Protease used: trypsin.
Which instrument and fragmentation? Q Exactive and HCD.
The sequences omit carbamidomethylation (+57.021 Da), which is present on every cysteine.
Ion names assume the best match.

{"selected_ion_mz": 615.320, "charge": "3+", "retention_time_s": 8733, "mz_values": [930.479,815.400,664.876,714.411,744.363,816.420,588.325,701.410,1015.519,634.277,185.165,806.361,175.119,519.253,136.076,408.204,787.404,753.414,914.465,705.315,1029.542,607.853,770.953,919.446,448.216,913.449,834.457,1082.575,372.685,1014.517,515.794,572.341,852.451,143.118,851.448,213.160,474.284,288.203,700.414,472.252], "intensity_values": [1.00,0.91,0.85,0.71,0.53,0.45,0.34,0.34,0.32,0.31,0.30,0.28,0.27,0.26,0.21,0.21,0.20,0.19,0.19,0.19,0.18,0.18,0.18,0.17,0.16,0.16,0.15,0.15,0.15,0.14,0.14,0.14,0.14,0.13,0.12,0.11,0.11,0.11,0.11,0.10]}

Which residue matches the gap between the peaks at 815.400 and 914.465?
The gap is 99.065, which matches valine (V), residue mass 99.068.

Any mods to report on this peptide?
No modification to report.

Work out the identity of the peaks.
175.119 (y1), 288.203 (y2), 372.685 (b7 2+), 408.204 (b8 2+), 472.252 (b4), 474.284 (y3), 588.325 (y4), 701.410 (y5), 744.363 (b7), 787.404 (a8), 815.400 (b8), 913.449 (y7-NH3), 914.465 (b9), 930.479 (y7), 1029.542 (y8), 1082.575 (y9-H2O)

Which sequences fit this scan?
SRVESGQAVNDLNWLR - confident, 99%

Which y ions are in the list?
y1, y2, y3, y4, y5, y7 and y8.

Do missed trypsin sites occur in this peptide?
Missed cleavage count: 1; located after R2.

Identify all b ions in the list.
b4, b7, b8 and b9.